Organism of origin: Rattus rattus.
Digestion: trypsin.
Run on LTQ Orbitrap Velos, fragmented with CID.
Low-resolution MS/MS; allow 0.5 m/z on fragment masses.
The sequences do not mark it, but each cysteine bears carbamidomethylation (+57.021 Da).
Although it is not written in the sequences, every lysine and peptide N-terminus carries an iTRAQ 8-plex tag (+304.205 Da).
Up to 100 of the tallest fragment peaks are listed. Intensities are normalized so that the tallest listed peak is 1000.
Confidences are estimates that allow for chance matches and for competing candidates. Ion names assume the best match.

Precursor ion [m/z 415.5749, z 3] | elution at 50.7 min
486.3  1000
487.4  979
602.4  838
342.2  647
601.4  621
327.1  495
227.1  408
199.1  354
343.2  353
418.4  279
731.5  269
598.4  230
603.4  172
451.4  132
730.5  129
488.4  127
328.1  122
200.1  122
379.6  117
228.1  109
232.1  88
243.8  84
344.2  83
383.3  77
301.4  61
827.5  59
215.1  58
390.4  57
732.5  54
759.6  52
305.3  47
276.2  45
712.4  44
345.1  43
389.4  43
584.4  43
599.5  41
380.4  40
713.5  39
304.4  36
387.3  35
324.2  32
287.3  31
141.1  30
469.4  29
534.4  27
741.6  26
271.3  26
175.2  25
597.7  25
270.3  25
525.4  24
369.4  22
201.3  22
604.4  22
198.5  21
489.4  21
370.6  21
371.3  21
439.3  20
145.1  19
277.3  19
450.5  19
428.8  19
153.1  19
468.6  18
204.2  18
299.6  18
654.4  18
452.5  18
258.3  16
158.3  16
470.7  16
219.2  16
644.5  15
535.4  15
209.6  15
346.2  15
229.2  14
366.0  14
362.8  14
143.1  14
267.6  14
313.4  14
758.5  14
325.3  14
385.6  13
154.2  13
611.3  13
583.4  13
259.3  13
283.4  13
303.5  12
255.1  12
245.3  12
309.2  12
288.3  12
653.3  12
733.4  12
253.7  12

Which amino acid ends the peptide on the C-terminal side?
R, that is, arginine.

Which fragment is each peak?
[(486.3, "y4"), (601.4, "y5"), (418.4, "b1"), (730.5, "y6"), (243.8, "y4 2+"), (301.4, "y5 2+"), (827.5, "y7"), (390.4, "a1"), (759.6, "b4"), (276.2, "y2"), (389.4, "y3"), (175.2, "y1")]

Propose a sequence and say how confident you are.
LPEDPITR
How sure: high

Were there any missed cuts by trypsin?
None.

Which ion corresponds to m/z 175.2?
That's y1 at m/z 175.2, in other words the last residue (R), charge 1+.

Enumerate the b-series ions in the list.
b1 and b4.